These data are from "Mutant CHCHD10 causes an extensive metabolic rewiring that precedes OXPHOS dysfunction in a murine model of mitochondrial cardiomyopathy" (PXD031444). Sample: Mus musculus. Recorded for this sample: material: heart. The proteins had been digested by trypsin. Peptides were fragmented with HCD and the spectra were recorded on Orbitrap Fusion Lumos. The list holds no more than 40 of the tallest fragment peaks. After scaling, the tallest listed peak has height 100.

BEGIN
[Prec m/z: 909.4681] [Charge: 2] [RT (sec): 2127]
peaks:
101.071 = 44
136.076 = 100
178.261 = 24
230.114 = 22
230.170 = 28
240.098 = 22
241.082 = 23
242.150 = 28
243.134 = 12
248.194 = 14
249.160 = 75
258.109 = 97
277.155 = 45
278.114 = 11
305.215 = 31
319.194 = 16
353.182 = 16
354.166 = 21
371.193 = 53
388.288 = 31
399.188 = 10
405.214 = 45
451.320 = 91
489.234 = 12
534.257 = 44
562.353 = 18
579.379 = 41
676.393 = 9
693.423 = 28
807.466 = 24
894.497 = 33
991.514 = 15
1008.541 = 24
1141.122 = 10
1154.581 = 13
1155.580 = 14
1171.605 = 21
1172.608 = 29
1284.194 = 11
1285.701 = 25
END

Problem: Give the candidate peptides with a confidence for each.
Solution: YLQEIYNSNNQK[+304.2071], probability 0.90

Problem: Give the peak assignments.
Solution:
101.071 Imm-Q
136.076 Imm-Y
230.114 int QE-CO
240.098 int QE-H2O
242.150 int LQ
243.134 int EI
249.160 a2
258.109 int QE
277.155 b2
278.114 int YN
305.215 intact tag
353.182 int LQE-H2O
371.193 int LQE
405.214 b3
451.320 y1
534.257 b4
562.353 y2-NH3
579.379 y2
676.393 y3-NH3
693.423 y3
807.466 y4
894.497 y5
991.514 y6-NH3
1008.541 y6
1154.581 y7-NH3
1155.580 y7-NH3 M+1
1171.605 y7
1172.608 y7 M+1

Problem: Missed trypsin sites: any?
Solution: There are none.

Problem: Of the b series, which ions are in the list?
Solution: b2, b3 and b4.